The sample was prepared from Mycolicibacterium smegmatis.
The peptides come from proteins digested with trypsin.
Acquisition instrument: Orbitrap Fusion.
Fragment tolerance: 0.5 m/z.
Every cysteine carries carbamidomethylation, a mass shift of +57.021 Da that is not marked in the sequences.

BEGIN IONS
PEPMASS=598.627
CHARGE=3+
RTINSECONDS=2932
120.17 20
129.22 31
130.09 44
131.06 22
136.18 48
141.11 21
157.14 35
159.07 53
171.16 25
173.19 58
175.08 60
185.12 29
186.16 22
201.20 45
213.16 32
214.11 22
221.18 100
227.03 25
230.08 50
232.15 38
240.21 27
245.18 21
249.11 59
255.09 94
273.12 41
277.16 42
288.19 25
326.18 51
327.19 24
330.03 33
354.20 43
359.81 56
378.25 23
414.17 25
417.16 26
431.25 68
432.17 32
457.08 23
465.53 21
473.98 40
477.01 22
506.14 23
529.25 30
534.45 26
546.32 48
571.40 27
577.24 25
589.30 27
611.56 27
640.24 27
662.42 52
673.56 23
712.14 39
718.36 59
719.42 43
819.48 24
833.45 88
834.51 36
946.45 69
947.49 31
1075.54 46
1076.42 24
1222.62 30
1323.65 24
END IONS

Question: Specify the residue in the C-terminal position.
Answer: R (arginine).

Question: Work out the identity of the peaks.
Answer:
  175.08 y1 +R
  431.25 y4 +GKA
  546.32 y5 +D
  718.36 y7 +GD
  833.45 y8 +D
  417.16 y8++
  946.45 y9 +L
  473.98 y9++
  1075.54 y10 +E
  1222.62 y11 +F
  1323.65 y12 +T
  662.42 y12++
  712.14 y13++ +V
  273.12 b4
  157.14 y1-H2O
  414.17 y4-NH3
  255.09 b4-H2O
  354.20 b5-H2O
  673.56 b14-H2O++
  245.18 a4
  120.17 immonium F
  834.51 y8 iso1
  947.49 y9 iso1
  1076.42 y10 iso1

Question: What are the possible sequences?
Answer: GGGTVVTFELDGDDGKAR - 0.99

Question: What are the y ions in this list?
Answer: y1, y4, y5, y7, y8, y9, y10, y11, y12 and y13.

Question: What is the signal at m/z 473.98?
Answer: m/z: 473.98 | Ion: y9++ | Description: the last 9 residues (LDGDDGKAR), charge 2+

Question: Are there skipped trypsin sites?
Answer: 1, located after K16.

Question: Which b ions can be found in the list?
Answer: b4.